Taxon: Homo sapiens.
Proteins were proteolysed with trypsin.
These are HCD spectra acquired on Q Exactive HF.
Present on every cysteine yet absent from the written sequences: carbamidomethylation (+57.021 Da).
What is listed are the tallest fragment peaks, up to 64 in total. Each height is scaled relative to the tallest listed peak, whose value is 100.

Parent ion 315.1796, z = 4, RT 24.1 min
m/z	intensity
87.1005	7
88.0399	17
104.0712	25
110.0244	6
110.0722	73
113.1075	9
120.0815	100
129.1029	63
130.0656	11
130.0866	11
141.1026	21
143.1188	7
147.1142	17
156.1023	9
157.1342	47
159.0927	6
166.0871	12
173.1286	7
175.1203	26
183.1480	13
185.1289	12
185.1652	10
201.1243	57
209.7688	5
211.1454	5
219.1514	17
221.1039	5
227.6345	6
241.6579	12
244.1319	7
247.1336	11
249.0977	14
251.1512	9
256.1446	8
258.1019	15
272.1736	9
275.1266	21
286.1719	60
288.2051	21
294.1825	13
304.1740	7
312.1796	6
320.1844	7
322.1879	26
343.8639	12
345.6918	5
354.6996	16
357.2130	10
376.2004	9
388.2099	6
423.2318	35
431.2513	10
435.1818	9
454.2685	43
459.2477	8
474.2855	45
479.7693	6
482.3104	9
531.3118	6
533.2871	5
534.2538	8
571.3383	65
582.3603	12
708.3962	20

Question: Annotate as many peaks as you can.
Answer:
- 88.0399: a1
- 110.0722: H immonium
- 159.0927: W immonium
- 175.1203: y1
- 201.1243: a2
- 286.1719: y4(2+)
- 288.2051: y2
- 320.1844: y7(3+)
- 322.1879: int AIH
- 343.8639: y8(3+)
- 354.6996: y5(2+)
- 388.2099: int IHH
- 423.2318: y6(2+)
- 459.2477: int AIHH
- 474.2855: y3
- 479.7693: y7(2+)
- 533.2871: b9-H2O(2+)
- 571.3383: y4
- 708.3962: y5

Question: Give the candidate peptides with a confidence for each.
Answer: DIAIHHPWIR (prob. 99%)